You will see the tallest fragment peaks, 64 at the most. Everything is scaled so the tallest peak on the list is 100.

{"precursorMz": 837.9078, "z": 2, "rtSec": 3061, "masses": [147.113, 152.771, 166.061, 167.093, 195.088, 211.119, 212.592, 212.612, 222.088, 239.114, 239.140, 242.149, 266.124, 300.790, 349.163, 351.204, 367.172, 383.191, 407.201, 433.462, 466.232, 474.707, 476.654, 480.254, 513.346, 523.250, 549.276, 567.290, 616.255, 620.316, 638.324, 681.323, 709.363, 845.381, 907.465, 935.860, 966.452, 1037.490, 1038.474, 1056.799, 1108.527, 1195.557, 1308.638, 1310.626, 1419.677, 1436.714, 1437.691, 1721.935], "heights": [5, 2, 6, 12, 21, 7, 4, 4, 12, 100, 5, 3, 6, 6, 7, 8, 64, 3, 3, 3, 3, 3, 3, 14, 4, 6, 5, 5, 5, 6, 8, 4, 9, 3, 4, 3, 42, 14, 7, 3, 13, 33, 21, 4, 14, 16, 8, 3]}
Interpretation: THQISAAPTSSAGDGFK
ID confidence: 99%
Calculated monoisotopic mass: 1673.8009 Da | Precursor neutral mass: 1673.801 Da | Residues whose order the peaks leave open: T1-H2, P8-T9, S11-A12, G15-F16
Matched peaks: 239.11: b2 | 367.17: b3 | 966.45: y10 | 1195.56: y13 | 1308.64: y14 | 1436.71: y15 | 1037.49: y11 | 1419.68: y15-NH3 | 480.25: b4 | 1108.53: y12 | 709.36: b7 | 351.20: y3 | 638.32: b6 | 349.16: b3-H2O | 211.12: a2 | 620.32: b6-H2O | 523.25: y5 | 266.12: int HQ | 549.28: b5-H2O | 567.29: b5 | 147.11: y1 | 681.32: y7 | 907.47: b9 | 242.15: int QI | 466.23: y4

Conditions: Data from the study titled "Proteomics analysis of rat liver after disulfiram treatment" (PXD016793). Species of origin: Rattus norvegicus. Experimental condition: strain: Sprague-Dawley; material: liver; treatment: disulfiram; dose: 100 mg/kg body weight; medium: standard diet; time: 12 weeks. The enzyme used for digestion was trypsin. MS instrument: Q Exactive | fragmentation: HCD.